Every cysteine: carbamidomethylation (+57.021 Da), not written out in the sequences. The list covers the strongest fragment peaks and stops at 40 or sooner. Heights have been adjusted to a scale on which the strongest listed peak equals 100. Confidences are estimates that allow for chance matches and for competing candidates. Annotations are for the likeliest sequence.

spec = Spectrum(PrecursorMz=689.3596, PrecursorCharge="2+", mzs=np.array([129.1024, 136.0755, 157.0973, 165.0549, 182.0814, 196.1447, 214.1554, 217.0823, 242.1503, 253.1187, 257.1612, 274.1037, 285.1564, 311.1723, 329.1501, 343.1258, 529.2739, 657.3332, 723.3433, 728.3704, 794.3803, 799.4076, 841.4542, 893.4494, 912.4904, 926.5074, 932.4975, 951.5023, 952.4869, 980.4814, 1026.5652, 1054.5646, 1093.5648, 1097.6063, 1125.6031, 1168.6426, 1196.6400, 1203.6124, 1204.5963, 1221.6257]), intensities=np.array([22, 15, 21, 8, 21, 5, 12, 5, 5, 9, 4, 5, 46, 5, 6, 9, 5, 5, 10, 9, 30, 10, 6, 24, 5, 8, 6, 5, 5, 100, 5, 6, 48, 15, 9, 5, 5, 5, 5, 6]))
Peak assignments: y9 at 980.4814, y10 at 1093.5648, b3 at 285.1564, y7 at 794.3803, y8 at 893.4494, a2 at 129.1024, b2 at 157.0973, y1 at 182.0814, a11 at 1097.6063, imm(Y) at 136.0755, internal QI-CO at 214.1554, y6 at 723.3433, y2 at 253.1187, b11 at 1125.6031, b9 at 926.5074, b10 at 1054.5646, y11 at 1221.6257, a12 at 1168.6426, y11-NH3 at 1204.5963, a10 at 1026.5652, b12 at 1196.6400, internal QI at 242.1503, y11-H2O at 1203.6124, a3 at 257.1612
First choice: GVQISVARDQAAY
Confidence: secure
Modifications: none | Calculated mass: 1376.7048 Da | Mass error: -0.1 ppm | Intensity explained: 82% | Bond coverage: 10 of 12 | Source protein: Peptidase M16 N-terminal domain-containing protein (ucr-2.3, Q9TZ33) | Protein positions: 103-115 | Precursor neutral mass: 1376.705 Da | Residues whose order the peaks leave open: G1-V2, R8-D9

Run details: Sample source (organism): Caenorhabditis elegans. Recorded for this sample: strain: syp-4::ha(ie29); gfp::cosa-1(meIs8); genotype: HA-tagged SYP-4, GFP-tagged COSA-1; material: meiotic nuclei from germline; time: young adult (48 hours after L1); medium: peptone-enriched nematode growth medium with E. coli OP50; treatment: bait: anti-HA antibody (SYP-4::HA); extract: anti-HA immunoprecipitation, in-gel digestion. Digestion protease: chymotrypsin.